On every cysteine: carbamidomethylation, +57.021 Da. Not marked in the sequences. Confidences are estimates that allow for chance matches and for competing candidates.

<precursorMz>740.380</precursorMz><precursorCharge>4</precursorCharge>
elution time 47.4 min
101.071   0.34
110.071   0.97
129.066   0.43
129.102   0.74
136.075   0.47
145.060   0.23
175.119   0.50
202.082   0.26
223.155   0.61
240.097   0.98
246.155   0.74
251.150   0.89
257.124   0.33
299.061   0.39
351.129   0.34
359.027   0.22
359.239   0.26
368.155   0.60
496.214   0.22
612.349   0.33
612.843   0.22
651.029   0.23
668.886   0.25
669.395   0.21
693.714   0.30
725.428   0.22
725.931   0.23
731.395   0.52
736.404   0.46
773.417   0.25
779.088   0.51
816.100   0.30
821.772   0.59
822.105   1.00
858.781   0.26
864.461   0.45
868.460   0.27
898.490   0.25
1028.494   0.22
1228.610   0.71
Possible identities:
1. [Gln->pyro-Glu]-QQQQQQQQRSEELLAERKPGPLEAR (confidence 90%)
PTMs: cyclisation to pyroglutamate on the N-terminus
Molecular formula: C123H204N42O43
Monoisotopic mass: 2957.5067 Da
Bond coverage: 12 of 24
From protein: Phostensin (PPP1R18, Q6NYC8)
Position in protein: 96-120
Neutral mass: 2957.491 Da
Residues the ladder does not order: Q1-Q2, R9-E12, A15-E23
Peak labels:
| m/z | ion |
|---|---|
| 101.071 | immonium Q |
| 175.119 | y1 |
| 240.097 | b2 |
| 246.155 | y2 |
| 351.129 | b3-NH3 |
| 368.155 | b3 |
| 496.214 | b4 |
| 612.349 | y11^2 |
| 651.029 | y17^3 |
| 668.886 | y12^2 |
| 693.714 | y18^3 |
| 725.428 | y13^2 |
| 725.931 | y13^2 iso1 |
| 736.404 | y19^3 |
| 779.088 | y20^3 |
| 821.772 | y21^3 |
| 822.105 | y21^3 iso1 |
| 864.461 | y22^3 |

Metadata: The biological material was derived from Homo sapiens. Sample conditions: material: peripheral blood mononuclear cells; treatment: inflammatory stimulation plus dexamethasone; extract: nuclear proteins; method: Q Exactive LC-MS/MS. Proteolysis was carried out with trypsin. How were the ions fragmented? By HCD.